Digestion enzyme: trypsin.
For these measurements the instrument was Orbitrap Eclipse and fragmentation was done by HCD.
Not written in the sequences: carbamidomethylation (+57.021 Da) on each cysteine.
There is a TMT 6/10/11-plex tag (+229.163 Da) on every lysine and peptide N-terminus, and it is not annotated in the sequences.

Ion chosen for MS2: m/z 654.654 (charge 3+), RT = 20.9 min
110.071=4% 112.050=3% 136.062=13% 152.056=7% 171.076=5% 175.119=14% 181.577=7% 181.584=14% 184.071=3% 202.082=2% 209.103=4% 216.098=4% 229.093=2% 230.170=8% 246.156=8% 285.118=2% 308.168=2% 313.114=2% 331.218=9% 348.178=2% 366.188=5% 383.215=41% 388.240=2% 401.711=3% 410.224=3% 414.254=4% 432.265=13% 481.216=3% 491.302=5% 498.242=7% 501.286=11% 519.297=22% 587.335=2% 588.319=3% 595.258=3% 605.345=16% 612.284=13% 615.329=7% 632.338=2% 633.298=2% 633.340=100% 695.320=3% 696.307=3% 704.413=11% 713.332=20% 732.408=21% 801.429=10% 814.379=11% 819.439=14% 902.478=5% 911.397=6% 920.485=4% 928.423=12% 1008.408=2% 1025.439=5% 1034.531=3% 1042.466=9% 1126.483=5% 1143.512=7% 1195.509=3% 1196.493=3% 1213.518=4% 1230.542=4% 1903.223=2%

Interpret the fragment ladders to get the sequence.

Given a precursor m/z of 654.654 and a charge of 3+, the neutral mass equals 1960.940 Da.

Reading from the C-terminal end, the y series starts at water plus a proton (19.018):
y1 175.119: +156.101 = R
y2 246.156: +71.037 = A
y3 383.215: +137.059 = H
y4 498.242: +115.027 = D
y5 612.284: +114.042 = N
y6 713.332: +101.048 = T
y7 814.379: +101.047 = T
y8 928.423: +114.044 = N
y9 1042.466: +114.043 = N
y10 1143.512: +101.046 = T
y11 1230.542: +87.030 = S
MH+ exceeds the last y ion by 731.41, corresponding to a gap that this step does not resolve

b series, N-terminal end first, starting from the mass of a proton (1.007):
b1 331.218: +330.211 = T with the terminal +229.16
b2 432.265: +101.047 = T
b3 519.297: +87.032 = S
b4 633.340: +114.043 = N
b5 732.408: +99.068 = V
b6 819.439: +87.031 = S
b7 920.485: +101.046 = T
b8 1034.531: +114.046 = N

The sequence assigned to this spectrum is TTSNVSTNNTTNDHAR, and its computed mass is 1960.940 Da.

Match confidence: 0.99
Fragment matches: 175.12 [y1], 246.16 [y2], 383.22 [y3], 498.24 [y4], 612.28 [y5], 713.33 [y6], 814.38 [y7], 928.42 [y8], 1042.47 [y9], 1143.51 [y10], 1230.54 [y11], 331.22 [b1], 432.27 [b2], 519.30 [b3], 633.34 [b4], 732.41 [b5], 819.44 [b6], 920.49 [b7], 1034.53 [b8], 366.19 [y3-NH3], 481.22 [y4-NH3], 595.26 [y5-NH3], 695.32 [y6-H2O], 696.31 [y6-NH3], 911.40 [y8-NH3], 1025.44 [y9-NH3], 1126.48 [y10-NH3], 1213.52 [y11-NH3], 414.25 [b2-H2O], 501.29 [b3-H2O], 615.33 [b4-H2O], 801.43 [b6-H2O], 902.48 [b7-H2O], 491.30 [a3], 605.35 [a4], 704.41 [a5], 184.07 [internal SN-H2O], 202.08 [internal SN], 209.10 [internal HA], 216.10 [internal TN], 229.09 [internal NN], 110.07 [imm(H)], 230.17 [cleaved tag]